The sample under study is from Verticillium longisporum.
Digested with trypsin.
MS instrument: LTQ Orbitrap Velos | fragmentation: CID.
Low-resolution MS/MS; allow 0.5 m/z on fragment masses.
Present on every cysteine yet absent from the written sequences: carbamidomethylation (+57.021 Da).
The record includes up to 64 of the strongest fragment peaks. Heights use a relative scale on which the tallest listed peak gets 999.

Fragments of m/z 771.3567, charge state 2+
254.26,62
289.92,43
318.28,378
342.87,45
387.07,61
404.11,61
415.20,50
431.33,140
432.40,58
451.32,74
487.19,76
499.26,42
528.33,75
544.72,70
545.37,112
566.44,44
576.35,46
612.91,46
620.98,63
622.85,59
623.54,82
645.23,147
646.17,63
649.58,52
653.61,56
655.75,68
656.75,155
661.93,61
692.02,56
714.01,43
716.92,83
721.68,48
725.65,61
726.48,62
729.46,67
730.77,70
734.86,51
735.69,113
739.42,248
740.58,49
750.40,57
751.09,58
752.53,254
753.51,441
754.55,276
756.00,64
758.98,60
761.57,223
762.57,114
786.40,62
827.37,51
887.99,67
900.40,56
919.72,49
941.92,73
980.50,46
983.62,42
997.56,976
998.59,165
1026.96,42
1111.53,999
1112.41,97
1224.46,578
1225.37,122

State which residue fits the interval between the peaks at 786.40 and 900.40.
Delta = 114.00; match: asparagine (N) (residue mass 114.04).

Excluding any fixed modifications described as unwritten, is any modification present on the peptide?
Yes - oxidation on M1.

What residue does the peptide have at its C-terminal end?
R = arginine.

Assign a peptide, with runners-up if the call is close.
- M(ox)GIINPNYGDEFR	0.99

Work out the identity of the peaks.
1111.53 → y9
997.56 → y8
1224.46 → y10
318.28 → b3
739.42 → b7-NH3
998.59 → y8 M+1
431.33 → b4
1225.37 → y10 M+1
545.37 → b5
1112.41 → y9 M+1
623.54 → y5
528.33 → b5-NH3
451.32 → y3
786.40 → y6
900.40 → y7
740.58 → b7-NH3 M+1
612.91 → y10 2+
980.50 → y8-NH3
566.44 → y4
499.26 → y8 2+

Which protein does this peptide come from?
Pectate lyase (BN1708_014565, A0A0G4LWX4), residues 218 to 230; it is shared, with other genes numbering 1.

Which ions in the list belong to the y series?
y3, y4, y5, y6, y7, y8, y9 and y10.

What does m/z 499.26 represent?
Ion: y8 2+. m/z: 499.26. Corresponds to the last 8 residues (PNYGDEFR), charge 2+.

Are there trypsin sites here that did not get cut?
None were missed.